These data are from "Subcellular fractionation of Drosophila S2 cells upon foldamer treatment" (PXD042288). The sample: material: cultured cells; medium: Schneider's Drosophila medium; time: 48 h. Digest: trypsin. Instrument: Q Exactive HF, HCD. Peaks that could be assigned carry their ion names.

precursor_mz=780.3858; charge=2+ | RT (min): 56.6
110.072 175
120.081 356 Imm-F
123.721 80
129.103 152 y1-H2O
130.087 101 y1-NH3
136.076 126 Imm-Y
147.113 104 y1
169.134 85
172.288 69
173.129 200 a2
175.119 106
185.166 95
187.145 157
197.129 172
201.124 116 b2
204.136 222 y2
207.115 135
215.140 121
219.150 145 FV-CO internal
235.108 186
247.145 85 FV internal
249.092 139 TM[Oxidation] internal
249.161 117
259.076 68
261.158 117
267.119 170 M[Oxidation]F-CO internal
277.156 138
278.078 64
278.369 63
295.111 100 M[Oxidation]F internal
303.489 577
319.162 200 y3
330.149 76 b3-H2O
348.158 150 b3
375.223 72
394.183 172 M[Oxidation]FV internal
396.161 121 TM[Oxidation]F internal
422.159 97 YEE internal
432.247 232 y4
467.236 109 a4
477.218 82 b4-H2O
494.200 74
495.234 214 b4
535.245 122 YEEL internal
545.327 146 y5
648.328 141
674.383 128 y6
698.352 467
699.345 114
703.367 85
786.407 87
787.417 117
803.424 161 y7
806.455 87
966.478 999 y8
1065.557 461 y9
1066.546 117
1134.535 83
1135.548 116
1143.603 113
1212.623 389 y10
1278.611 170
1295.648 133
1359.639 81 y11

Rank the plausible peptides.
- VTM[Oxidation]FVYEELIDGK - 0.99

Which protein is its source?
Glycerol-3-phosphate dehydrogenase [NAD(+)], cytoplasmic (Gpdh1, P13706), residues 37 to 49.

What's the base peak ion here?
The m/z 966.478 peak is y8, meaning the last 8 residues (YEELIDGK), charge 1+.

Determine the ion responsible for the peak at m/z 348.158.
The peak at m/z 348.158 is b3: the first 3 residues (VTM), charge 1+.